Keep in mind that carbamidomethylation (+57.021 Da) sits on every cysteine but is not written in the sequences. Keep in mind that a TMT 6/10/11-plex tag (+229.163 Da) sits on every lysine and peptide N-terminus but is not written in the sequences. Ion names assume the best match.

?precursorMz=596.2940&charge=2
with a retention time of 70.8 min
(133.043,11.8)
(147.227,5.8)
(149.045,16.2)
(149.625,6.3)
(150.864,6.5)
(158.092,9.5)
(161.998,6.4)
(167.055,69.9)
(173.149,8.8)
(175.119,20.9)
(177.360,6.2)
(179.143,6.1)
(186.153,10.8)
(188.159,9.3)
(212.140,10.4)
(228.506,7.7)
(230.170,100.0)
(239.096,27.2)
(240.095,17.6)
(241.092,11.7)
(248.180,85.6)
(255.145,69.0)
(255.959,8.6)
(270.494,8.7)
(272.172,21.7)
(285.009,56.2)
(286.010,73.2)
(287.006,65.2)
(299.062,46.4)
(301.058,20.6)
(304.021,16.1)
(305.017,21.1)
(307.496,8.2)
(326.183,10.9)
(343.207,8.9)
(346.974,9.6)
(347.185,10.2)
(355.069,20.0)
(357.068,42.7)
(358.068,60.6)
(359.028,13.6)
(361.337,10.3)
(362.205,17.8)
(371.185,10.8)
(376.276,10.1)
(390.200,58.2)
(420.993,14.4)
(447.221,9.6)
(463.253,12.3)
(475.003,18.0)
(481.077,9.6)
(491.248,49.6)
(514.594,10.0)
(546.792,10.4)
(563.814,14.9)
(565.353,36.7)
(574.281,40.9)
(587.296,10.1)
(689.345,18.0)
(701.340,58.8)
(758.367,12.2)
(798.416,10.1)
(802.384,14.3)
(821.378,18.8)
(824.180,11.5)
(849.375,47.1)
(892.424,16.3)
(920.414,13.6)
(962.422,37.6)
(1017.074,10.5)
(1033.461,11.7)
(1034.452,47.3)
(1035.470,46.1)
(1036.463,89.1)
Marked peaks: {"175.12": "y1", "272.17": "y2", "343.21": "y3", "701.34": "y6", "802.38": "y7", "390.20": "b1", "491.25": "b2", "689.35": "b4", "849.38": "b5", "920.41": "b6", "158.09": "y1-NH3", "255.15": "y2-NH3", "326.18": "y3-NH3", "362.21": "a1", "463.25": "a2", "821.38": "a5", "892.42": "a6", "587.30": "p-H2O(2+)", "133.04": "Imm-C(cam)", "230.17": "intact tag"}
Top hit: CTPTCAPR
How sure: 99%
Close rivals: none in contention
Molecular formula: C45[13C]4H83N14[15N]O15S2; Theoretical neutral mass: 1190.5739 Da; Error: -0.4 ppm; Backbone bonds with an ion: 6 of 7; Precursor neutral mass: 1190.573 Da; Order taken from the database: P3-T4

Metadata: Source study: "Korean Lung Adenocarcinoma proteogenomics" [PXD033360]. Derived from Homo sapiens. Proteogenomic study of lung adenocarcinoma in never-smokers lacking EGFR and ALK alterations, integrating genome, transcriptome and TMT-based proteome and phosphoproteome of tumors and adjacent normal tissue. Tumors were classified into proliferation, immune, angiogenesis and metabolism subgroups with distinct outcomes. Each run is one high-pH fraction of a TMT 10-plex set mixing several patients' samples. Conditions of this sample: material: lung tissue; clinical group: never-smoker lung adenocarcinoma without EGFR or ALK alteration; extract: tryptic peptides, high-pH reversed-phase fraction, global proteome; fraction: 2. Digestion was done with trypsin. Precursors were fragmented using HCD; instrument: Q Exactive.